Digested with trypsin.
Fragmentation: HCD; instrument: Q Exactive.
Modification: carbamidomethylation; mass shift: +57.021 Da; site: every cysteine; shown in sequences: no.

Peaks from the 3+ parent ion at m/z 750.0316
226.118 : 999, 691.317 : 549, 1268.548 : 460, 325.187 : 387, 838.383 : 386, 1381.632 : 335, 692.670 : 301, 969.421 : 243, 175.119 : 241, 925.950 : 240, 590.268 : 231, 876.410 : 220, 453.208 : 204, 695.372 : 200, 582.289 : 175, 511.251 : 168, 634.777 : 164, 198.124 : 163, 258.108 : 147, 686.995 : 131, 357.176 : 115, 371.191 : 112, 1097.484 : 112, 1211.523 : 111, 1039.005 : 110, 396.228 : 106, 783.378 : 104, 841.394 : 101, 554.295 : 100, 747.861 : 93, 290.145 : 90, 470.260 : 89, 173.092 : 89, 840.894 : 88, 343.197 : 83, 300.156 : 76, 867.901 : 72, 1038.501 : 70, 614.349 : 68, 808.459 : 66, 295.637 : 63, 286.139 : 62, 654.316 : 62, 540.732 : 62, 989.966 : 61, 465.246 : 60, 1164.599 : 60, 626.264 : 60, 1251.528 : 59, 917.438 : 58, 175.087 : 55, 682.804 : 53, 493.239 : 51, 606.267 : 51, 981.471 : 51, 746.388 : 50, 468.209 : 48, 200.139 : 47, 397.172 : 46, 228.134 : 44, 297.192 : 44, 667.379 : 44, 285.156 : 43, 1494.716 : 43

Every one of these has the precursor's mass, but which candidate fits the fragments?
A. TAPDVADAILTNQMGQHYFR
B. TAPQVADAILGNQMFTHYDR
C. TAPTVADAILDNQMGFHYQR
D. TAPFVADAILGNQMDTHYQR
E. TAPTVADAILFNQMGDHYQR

The answer is B. Looking at matched b and y ions, we get 4 for A, 22 for B, 6 for C, 4 for D and 6 for E.

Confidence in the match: almost certain
Interpreted peaks: [(173.092, "b_2"), (175.119, "y_1"), (198.124, "int. PQ-CO"), (200.139, "int. QV-CO"), (226.118, "int. PQ"), (228.134, "int. QV"), (258.108, "int. ADA"), (285.156, "int. LGN"), (286.139, "int. VAD"), (290.145, "y_2"), (295.637, "y_4²⁺"), (300.156, "int. DAI"), (325.187, "int. PQV"), (357.176, "int. VADA"), (371.191, "int. ADAI"), (453.208, "y_3"), (511.251, "int. PQVAD"), (540.732, "y_8-NH3²⁺"), (582.289, "int. PQVADA"), (590.268, "y_4"), (606.267, "y_9²⁺"), (626.264, "y_10-NH3²⁺"), (634.777, "y_10²⁺"), (682.804, "y_11-NH3²⁺"), (691.317, "y_5"), (692.670, "y_18³⁺"), (747.861, "y_12²⁺"), (783.378, "y_13²⁺"), (838.383, "y_6"), (840.894, "y_14²⁺"), (841.394, "y_14²⁺ 13C"), (867.901, "y_15-NH3²⁺"), (876.410, "y_15²⁺"), (917.438, "y_16-NH3²⁺"), (925.950, "y_16²⁺"), (969.421, "y_7"), (981.471, "y_17-NH3²⁺"), (1038.501, "y_18²⁺"), (1039.005, "y_18²⁺ 13C"), (1097.484, "y_8"), (1211.523, "y_9"), (1251.528, "y_10-NH3"), (1268.548, "y_10"), (1381.632, "y_11"), (1494.716, "y_12")]